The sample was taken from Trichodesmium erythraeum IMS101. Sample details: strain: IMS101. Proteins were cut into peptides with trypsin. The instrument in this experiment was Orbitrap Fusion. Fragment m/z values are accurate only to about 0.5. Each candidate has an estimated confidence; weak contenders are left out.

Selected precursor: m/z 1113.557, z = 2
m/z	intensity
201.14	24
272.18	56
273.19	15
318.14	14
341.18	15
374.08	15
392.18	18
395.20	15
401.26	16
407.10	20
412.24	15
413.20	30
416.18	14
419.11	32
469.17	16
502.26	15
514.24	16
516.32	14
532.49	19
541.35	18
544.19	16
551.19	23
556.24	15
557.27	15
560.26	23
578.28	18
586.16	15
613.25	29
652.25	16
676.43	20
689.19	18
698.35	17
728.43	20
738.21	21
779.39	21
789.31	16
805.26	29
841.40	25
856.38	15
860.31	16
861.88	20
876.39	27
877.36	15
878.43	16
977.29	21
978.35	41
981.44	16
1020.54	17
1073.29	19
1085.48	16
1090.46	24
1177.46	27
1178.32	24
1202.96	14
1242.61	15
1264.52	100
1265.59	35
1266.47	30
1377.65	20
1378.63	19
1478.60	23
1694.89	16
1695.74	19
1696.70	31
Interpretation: SLAFITDTISSLTAEVNQC[Carbamidomethyl]R
Reliability: 0.99
Other possibilities: none close
Elemental formula: C94H156N26O34S
Calculated mass: 2225.0998 Da
Share of listed intensity explained: 41%
Backbone bonds with an ion: 11 of 19
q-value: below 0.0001
Taxon: Trichodesmium erythraeum
Observed mass: 2225.099 Da
Residues whose order the peaks leave open: S1-L2, I5-D7, E15-R20
Ions assigned:
201.14	24	b2
272.18	56	b3
273.19	15	none
318.14	14	y2-17
341.18	15	none
374.08	15	none
392.18	18	none
395.20	15	none
401.26	16	none
407.10	20	none
412.24	15	none
413.20	30	none
416.18	14	none
419.11	32	b4
469.17	16	none
502.26	15	none
514.24	16	b5-18
516.32	14	none
532.49	19	none
541.35	18	none
544.19	16	none
551.19	23	none
556.24	15	none
557.27	15	none
560.26	23	none
578.28	18	none
586.16	15	none
613.25	29	none
652.25	16	none
676.43	20	none
689.19	18	y12^2
698.35	17	none
728.43	20	none
738.21	21	none
779.39	21	none
789.31	16	none
805.26	29	y6
841.40	25	none
856.38	15	none
860.31	16	none
861.88	20	none
876.39	27	y7
877.36	15	y7 isotope
878.43	16	none
977.29	21	y8
978.35	41	y17^2
981.44	16	none
1020.54	17	none
1073.29	19	none
1085.48	16	none
1090.46	24	y9
1177.46	27	y10
1178.32	24	y10 isotope
1202.96	14	none
1242.61	15	none
1264.52	100	y11
1265.59	35	y11 isotope
1266.47	30	none
1377.65	20	y12
1378.63	19	y12 isotope
1478.60	23	y13
1694.89	16	none
1695.74	19	none
1696.70	31	none